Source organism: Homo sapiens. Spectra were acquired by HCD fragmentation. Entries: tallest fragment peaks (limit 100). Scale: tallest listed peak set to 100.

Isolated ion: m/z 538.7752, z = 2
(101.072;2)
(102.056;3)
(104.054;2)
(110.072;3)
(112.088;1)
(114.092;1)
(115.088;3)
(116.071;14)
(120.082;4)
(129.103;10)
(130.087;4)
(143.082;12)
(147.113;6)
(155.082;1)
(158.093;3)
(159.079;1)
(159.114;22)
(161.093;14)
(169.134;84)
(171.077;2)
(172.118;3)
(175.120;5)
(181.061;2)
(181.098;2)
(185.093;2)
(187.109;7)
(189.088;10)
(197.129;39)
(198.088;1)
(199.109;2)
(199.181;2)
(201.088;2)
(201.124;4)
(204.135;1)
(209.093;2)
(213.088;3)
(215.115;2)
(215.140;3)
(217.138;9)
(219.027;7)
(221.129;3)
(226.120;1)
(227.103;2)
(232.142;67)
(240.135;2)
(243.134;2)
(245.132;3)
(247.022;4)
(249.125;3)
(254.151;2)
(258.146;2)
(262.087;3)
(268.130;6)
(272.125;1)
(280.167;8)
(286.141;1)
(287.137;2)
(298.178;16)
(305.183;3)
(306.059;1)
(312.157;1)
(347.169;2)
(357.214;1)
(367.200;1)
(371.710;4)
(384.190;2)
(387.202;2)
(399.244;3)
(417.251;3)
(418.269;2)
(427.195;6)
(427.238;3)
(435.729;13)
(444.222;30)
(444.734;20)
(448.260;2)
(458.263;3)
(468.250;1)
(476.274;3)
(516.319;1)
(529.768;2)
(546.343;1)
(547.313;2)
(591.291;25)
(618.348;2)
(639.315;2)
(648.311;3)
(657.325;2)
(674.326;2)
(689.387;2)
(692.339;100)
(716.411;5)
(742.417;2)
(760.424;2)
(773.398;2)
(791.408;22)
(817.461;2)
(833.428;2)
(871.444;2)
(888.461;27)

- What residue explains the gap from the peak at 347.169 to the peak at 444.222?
  A gap of 97.053 fits proline (P), residue mass 97.053.

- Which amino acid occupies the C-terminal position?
  Arginine (R)

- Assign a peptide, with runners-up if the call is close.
  STPVTFPDGR, 99%

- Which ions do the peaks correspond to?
  112.088 → imm(R-NH3)
120.082 → imm(F)
158.093 → y1-NH3
161.093 → a2
169.134 → internal-PV-CO
171.077 → b2-H2O
175.120 → y1
181.098 → internal-TP-H2O
185.093 → internal-PD-CO
189.088 → b2
197.129 → internal-PV
199.109 → internal-TP
201.124 → internal-VT
213.088 → internal-PD
215.115 → y2-NH3
221.129 → internal-TF-CO
232.142 → y2
245.132 → internal-FP
249.125 → internal-TF
258.146 → a3
268.130 → b3-H2O
280.167 → internal-TPV-H2O
286.141 → b3
298.178 → internal-TPV
347.169 → y3
367.200 → b4-H2O
387.202 → y7-H2O++
427.195 → y4-NH3
435.729 → y8-H2O++
444.222 → y4
444.734 → y8++
468.250 → b5-H2O
529.768 → p-H2O++
591.291 → y5
657.325 → internal-PVTFPD
674.326 → y6-H2O
692.339 → y6
773.398 → y7-H2O
791.408 → y7
888.461 → y8